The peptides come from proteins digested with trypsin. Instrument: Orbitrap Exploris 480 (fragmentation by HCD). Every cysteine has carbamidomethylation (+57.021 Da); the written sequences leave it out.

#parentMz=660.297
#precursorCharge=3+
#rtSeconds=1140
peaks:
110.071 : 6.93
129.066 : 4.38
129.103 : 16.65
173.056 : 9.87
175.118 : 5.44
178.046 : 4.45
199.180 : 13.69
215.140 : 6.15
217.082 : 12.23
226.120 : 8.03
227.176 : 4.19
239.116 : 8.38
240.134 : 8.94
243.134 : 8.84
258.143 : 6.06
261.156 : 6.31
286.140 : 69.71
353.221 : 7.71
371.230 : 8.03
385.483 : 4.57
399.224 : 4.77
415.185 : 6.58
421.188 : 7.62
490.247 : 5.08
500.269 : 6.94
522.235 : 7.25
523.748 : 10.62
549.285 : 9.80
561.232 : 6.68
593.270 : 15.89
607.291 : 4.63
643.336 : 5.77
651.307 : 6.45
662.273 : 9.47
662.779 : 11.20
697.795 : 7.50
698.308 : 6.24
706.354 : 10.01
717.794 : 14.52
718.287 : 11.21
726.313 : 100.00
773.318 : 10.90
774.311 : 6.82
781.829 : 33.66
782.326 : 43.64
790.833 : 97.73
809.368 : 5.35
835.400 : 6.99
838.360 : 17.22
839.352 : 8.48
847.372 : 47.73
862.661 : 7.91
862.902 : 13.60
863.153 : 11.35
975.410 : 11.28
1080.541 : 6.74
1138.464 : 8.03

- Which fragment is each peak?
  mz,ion
261.156,y2
421.188,y3
549.285,y4
838.360,y6
975.410,y7
1138.464,y8
662.273,y10²⁺
697.795,y11²⁺
726.313,y12²⁺
790.833,y13²⁺
847.372,y14²⁺
173.056,b2
286.140,b3
399.224,b4
129.103,y1-H2O
561.232,y8-NH3²⁺
717.794,y12-NH3²⁺
781.829,y13-H2O²⁺
782.326,y13-NH3²⁺
258.143,a3
371.230,a4
129.066,GA internal
199.180,LL-CO internal
215.140,LE-CO internal
227.176,LL internal
243.134,LE internal
110.071,H immonium
662.779,y10²⁺+i

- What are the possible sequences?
  GDLLEGANAYHCEKCNK
P(correct): 99%
Alternatives: nothing close

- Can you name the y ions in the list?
  y2, y3, y4, y6, y7, y8, y10, y11, y12, y13 and y14.

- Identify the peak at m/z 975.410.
  That peak, m/z 975.410, is y7: the last 7 residues (HCEKCNK), charge 1+.

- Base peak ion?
  m/z 726.313 is identified as y12²⁺, representing the last 12 residues (GANAYHCEKCNK), charge 2+.

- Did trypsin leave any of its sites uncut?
  Cleavage was missed after K14, for a total of 1.